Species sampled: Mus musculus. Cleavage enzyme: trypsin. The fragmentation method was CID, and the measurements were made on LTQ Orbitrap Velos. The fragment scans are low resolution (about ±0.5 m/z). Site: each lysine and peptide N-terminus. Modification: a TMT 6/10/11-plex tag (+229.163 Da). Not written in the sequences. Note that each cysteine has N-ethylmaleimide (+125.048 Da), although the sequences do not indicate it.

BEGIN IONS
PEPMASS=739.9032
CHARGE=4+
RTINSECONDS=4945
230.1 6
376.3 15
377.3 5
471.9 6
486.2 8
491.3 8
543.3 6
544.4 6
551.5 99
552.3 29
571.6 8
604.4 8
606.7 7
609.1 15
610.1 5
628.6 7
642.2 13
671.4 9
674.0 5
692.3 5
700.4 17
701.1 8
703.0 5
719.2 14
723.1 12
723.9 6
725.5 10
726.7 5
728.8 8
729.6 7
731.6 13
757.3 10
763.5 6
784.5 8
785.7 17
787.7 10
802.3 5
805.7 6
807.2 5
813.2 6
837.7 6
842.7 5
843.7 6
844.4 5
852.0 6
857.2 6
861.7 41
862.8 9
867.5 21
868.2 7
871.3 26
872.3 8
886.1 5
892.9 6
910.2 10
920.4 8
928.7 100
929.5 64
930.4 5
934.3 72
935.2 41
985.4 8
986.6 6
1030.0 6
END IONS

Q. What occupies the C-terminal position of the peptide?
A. K, that is, lysine.

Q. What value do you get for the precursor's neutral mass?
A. Take the m/z, subtract 1.00728, multiply what remains by 4, and you get 2955.584 Da.

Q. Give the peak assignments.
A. 376.3 y1 +K, 491.3 y2 +D, 604.4 y3 +L, 551.5 y6^2+ +LCR, 609.1 y7^2+ +D, 723.1 y9^2+ +VE, 787.7 y10^2+ +E, 852.0 y11^2+ +E, 543.3 b3 +EAI, 671.4 b4 +Q, 784.5 b5 +L, 871.3 b13^2+, 928.7 b14^2+ +D, 985.4 b15^2+ +L, 377.3 y1 iso1

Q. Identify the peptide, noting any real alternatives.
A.
1. EAIQLVNTREEVEDLCRLDK (prob. 0.99)

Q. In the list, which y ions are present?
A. y1, y2, y3, y6, y7, y9, y10 and y11.

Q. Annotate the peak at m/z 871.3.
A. m/z 871.3 is due to b13^2+, that is, the first 13 residues (EAIQLVNTREEVE), charge 2+.

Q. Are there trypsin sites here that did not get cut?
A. The missed-cleavage count is 2, with no cut after R9 and R17.

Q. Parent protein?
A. Delta-1-pyrroline-5-carboxylate synthase (Aldh18a1, Q9Z110), residues 531 to 550.